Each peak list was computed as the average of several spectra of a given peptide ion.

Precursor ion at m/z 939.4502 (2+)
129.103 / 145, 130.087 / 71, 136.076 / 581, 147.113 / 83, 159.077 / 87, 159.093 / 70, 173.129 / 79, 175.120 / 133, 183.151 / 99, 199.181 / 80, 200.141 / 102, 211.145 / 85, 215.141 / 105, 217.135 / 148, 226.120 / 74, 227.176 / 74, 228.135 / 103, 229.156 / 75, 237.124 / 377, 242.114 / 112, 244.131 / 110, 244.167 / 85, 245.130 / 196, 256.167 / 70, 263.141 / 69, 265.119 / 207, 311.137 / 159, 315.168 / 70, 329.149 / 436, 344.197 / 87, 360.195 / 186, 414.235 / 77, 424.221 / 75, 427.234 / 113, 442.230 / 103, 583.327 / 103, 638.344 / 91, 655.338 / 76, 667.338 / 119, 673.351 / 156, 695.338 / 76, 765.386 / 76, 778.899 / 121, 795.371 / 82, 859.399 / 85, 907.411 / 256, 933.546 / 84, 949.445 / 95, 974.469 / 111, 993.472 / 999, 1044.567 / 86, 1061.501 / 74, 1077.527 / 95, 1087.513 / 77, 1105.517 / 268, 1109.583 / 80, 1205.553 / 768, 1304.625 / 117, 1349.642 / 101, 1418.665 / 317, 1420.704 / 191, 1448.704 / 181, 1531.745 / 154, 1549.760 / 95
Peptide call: ASTSINVPDPTPFVTYF with a sodium ion in place of a proton (+21.982 Da) (unlocalised) (99%)
Protein match: Putative NAD(P)H nitroreductase YdjA (ydjA, P0ACY1); Location: 167-183; Species: Escherichia coli
Ions assigned: Imm-Y = 136.08 | b2 = 159.08 | b3-18 = 242.11 | y2-18 = 311.14 | SIN internal = 315.17 | y2 = 329.15 | PFV internal = 344.20 | SINV internal = 414.24 | b5-18 = 442.23 | b7-18 = 655.34 | b7 = 673.35 | b9 = 907.41 | a11 = 1077.53 | b11-18 = 1087.51 | b11 = 1105.52 | y10 = 1205.55 | y11 = 1304.63 | b13 = 1349.64 | y12 = 1418.67 | a14 = 1420.70 | b14 = 1448.70 | y13 = 1531.75 | b15 = 1549.76

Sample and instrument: Taxon: Escherichia coli. Method used for fragmentation: HCD.